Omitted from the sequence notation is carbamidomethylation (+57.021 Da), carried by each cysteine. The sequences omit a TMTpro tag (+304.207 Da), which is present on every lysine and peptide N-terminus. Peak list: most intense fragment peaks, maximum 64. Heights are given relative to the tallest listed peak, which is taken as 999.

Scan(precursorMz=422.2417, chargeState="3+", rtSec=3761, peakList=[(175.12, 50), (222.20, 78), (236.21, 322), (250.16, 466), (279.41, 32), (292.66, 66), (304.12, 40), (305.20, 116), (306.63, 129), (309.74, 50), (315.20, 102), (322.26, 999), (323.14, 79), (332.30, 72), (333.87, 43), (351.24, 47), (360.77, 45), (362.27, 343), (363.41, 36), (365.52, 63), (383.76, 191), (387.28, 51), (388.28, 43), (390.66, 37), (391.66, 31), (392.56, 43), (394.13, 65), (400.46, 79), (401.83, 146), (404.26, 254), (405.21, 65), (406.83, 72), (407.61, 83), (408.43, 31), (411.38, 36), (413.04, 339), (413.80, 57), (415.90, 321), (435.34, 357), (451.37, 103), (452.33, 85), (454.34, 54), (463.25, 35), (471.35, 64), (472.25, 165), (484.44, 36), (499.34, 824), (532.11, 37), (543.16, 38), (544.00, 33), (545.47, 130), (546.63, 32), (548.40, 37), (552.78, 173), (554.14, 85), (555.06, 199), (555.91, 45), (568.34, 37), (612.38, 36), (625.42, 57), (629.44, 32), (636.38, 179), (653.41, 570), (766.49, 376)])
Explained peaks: y(1) (175.12); b(2)(2+) (250.16); y(2)-NH3 (305.20); b(3)(2+) (306.63); y(2) (322.26); b(1) (362.27); b(1) iso1 (363.41); y(5)(2+) (383.76); b(4)(2+) (415.90); y(3) (435.34); a(2) (471.35); b(5)(2+) (472.25); b(2) (499.34); b(3) (612.38); y(4)-NH3 (636.38); y(4) (653.41); y(5) (766.49)
Candidate peptides:
#1 GHLW[Dioxidation]LFR, probable
Calculated mass: 1263.7049 Da
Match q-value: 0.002
Neutral mass: 1263.703 Da
Residues whose order the peaks leave open: none

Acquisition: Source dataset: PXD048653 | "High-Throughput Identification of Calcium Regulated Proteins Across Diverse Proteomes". Organism: Homo sapiens. Protease: trypsin. Fragmentation was carried out by CID, with Orbitrap Eclipse as the instrument. Expect fragment mass errors of up to 0.5 m/z.